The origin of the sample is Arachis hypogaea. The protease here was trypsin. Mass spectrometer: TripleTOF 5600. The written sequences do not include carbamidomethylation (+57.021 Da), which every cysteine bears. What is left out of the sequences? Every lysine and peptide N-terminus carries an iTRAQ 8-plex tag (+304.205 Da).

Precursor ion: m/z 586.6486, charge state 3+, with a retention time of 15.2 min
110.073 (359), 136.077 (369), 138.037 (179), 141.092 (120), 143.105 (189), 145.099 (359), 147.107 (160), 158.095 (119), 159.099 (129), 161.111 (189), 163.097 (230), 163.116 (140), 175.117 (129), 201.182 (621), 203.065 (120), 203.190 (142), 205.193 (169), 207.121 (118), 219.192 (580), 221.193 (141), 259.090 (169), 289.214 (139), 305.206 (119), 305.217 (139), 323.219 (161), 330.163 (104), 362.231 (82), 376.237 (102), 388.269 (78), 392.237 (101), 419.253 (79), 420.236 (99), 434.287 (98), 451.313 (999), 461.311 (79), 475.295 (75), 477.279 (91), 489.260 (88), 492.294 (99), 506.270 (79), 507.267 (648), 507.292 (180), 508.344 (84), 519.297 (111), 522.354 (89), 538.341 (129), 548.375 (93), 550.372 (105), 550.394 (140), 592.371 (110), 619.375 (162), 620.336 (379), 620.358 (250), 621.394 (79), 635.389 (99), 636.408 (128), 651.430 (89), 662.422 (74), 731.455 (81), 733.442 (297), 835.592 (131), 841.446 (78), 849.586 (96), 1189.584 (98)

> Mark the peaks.
451.31 y1+ | 507.27 b2+ | 733.44 b4+ | 620.36 b3+ | 550.39 y2+ | 592.37 a3+ | 434.29 y1-NH3+ | 651.43 y3+ | 489.26 b2-H2O+

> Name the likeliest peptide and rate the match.
SDLISDGDTVK 0.99

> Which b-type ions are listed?
b2, b3 and b4.